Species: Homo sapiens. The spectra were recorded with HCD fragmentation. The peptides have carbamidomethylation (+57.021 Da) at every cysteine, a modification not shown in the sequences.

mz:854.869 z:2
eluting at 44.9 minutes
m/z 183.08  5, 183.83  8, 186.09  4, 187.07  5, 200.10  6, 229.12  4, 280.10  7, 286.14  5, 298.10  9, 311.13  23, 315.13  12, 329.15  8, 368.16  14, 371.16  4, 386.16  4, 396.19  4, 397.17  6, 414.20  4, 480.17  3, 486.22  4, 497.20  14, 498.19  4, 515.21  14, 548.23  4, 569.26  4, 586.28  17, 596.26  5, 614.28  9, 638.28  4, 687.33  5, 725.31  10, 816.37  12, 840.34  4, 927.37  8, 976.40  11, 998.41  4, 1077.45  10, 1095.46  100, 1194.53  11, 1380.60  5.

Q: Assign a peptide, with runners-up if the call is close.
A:
  EAQGEVPASDSKTECT | firm, 99%

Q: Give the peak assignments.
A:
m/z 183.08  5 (b2-H2O), 183.83  8 (none), 186.09  4 (QG internal), 187.07  5 (GE internal), 200.10  6 (AQ internal), 229.12  4 (EV internal), 280.10  7 (y2), 286.14  5 (GEV internal), 298.10  9 (none), 311.13  23 (b3-H2O), 315.13  12 (QGE internal), 329.15  8 (b3), 368.16  14 (b4-H2O), 371.16  4 (PASD internal), 386.16  4 (b4), 396.19  4 (none), 397.17  6 (none), 414.20  4 (none), 480.17  3 (none), 486.22  4 (none), 497.20  14 (b5-H2O), 498.19  4 (none), 515.21  14 (b5), 548.23  4 (y10++), 569.26  4 (none), 586.28  17 (a6), 596.26  5 (b6-H2O), 614.28  9 (b6), 638.28  4 (y5), 687.33  5 (none), 725.31  10 (y6), 816.37  12 (none), 840.34  4 (y7), 927.37  8 (y8), 976.40  11 (none), 998.41  4 (y9), 1077.45  10 (y10-H2O), 1095.46  100 (y10), 1194.53  11 (y11), 1380.60  5 (y13).